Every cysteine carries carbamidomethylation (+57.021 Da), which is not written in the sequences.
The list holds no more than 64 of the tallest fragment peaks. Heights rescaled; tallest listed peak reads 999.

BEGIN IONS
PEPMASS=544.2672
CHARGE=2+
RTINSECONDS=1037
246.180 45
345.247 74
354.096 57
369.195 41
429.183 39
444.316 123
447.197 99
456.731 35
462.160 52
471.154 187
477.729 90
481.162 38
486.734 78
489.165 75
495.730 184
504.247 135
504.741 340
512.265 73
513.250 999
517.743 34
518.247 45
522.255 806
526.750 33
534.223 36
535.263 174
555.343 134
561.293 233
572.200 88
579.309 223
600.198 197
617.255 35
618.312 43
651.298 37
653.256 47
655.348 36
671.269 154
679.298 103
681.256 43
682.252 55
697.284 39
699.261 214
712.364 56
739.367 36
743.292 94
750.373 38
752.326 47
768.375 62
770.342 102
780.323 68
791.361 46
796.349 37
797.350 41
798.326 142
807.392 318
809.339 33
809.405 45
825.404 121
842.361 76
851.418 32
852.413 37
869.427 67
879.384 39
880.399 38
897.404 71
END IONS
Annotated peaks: {"246.180": "y(2)", "345.247": "y(3)", "444.316": "y(4)", "869.427": "y(9)", "743.292": "b(8)", "842.361": "b(9)", "579.309": "y(5)-H2O", "369.195": "y(7)-H2O²⁺", "851.418": "y(9)-H2O", "535.263": "precursor-H2O²⁺"}
Proposed sequence: AFGGGTEVVVK with an aluminium ion in place of three protons (+23.958 Da) (unlocalised)
Confidence: 40%
Other possibilities: something else (confidence 60%)
Observed mass: 1086.520 Da

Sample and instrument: Sample: Homo sapiens. Sample details: strain: NCI-H295R; treatment: control IgG pull-down; extract: immunoprecipitation. Enzyme used for proteolysis: trypsin. The mass spectrometer was Bruker Daltonics timsTOF series.